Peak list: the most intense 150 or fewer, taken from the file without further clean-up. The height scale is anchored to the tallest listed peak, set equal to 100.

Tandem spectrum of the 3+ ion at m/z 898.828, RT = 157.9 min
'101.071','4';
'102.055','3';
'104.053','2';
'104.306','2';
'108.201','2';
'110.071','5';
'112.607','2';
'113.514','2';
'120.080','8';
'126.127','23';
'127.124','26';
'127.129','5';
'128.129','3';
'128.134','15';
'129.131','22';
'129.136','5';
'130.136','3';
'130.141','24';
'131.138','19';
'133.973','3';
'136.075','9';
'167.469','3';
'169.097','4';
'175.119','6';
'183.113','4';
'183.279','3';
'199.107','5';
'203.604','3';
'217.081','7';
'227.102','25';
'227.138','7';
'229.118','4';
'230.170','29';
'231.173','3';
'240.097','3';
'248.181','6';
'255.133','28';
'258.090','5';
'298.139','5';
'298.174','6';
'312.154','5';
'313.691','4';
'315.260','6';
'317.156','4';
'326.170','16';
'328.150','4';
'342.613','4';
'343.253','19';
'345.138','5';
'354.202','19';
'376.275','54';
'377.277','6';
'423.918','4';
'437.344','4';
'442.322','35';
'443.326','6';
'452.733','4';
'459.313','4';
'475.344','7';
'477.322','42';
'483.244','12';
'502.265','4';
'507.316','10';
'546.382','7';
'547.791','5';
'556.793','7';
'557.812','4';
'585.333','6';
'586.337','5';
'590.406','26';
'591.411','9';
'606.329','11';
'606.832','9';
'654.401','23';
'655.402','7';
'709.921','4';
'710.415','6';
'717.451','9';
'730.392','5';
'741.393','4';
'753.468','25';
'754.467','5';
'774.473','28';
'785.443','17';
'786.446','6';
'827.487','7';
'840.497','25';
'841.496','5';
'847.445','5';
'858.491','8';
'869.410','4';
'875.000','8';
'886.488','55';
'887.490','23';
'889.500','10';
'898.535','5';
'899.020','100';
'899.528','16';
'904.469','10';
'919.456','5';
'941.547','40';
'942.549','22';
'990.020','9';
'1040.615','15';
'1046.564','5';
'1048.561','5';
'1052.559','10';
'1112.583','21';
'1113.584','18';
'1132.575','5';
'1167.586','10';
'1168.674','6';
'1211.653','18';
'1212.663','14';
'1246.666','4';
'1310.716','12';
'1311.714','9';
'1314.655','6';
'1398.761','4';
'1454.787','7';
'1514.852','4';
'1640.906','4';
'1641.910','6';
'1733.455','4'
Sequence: [TMT6plex]-LVPN[Deamidated]MTPEVVSEQVTSYLTK[TMT6plex] - high, 98%
PTMs: a TMT 6/10/11-plex tag on the N-terminus, deamidation on N4 and a TMT 6/10/11-plex tag on K20 | Molecular formula: C115[13C]8H202N24[15N]2O38S | Backbone bonds with an ion: 16 of 19 | Order not shown by the fragments: P3-N4, P7-E8, S11-E12
Annotation:
101.07 Imm-Q
102.06 Imm-E
104.05 Imm-M
126.13 tag reporter
127.12 tag reporter
127.13 tag reporter
128.13 tag reporter
128.13 tag reporter
129.13 tag reporter
129.14 tag reporter
130.14 tag reporter
130.14 tag reporter
131.14 tag reporter
136.08 Imm-Y
199.11 int TP
217.08 int SE
227.10 int PE
229.12 int EV
230.17 intact tag
231.17 intact tag iso1
312.15 int VPN[Deamidated]
315.26 a1
326.17 int PEV
328.15 int TPE
343.25 b1
345.14 int SEQ
376.28 y1
377.28 y1 iso1
442.32 b2
443.33 b2 iso1
459.31 y2-H2O
477.32 y2
590.41 y3
591.41 y3 iso1
654.40 b4
655.40 b4 iso1
753.47 y4
754.47 y4 iso1
785.44 b5
786.45 b5 iso1
840.50 y5
841.50 y5 iso1
858.49 a6
886.49 b6
887.49 b6 iso1
941.55 y6
942.55 y6 iso1
1040.62 y7
1112.58 b8
1113.58 b8 iso1
1168.67 y8
1211.65 b9
1212.66 b9 iso1
1310.72 b10
1311.71 b10 iso1

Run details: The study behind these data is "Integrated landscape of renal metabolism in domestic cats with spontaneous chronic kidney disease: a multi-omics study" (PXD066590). The biological material was derived from Felis catus. The protease used was trypsin. The instrument used was Orbitrap Fusion Lumos.